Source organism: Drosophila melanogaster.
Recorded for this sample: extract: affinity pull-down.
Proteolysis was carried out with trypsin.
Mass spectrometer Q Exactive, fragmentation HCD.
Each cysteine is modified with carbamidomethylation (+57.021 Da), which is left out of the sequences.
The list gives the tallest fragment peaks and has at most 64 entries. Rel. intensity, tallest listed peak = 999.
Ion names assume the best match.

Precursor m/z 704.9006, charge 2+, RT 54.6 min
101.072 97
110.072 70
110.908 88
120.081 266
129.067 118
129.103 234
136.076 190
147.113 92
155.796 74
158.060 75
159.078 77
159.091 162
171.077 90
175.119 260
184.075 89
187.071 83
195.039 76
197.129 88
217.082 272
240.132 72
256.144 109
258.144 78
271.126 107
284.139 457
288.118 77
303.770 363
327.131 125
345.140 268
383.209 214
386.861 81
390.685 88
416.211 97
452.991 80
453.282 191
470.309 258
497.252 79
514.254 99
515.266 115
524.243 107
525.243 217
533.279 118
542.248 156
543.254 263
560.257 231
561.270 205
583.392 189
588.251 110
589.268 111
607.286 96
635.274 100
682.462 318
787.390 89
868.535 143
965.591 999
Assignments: 175.119 [y1] | 470.309 [y4] | 583.392 [y5] | 682.462 [y6] | 868.535 [y7] | 965.591 [y8] | 217.082 [b2] | 288.118 [b3] | 345.140 [b4] | 453.282 [y4-NH3] | 327.131 [b4-H2O] | 383.209 [internal VPW] | 159.091 [Imm-W]
First choice: TDAGVPWVLPVVR - very strong, 99%
Calculated monoisotopic mass: 1407.7874 Da
Mass error: -0.6 ppm
Explained intensity: 39%
Measured neutral mass: 1407.787 Da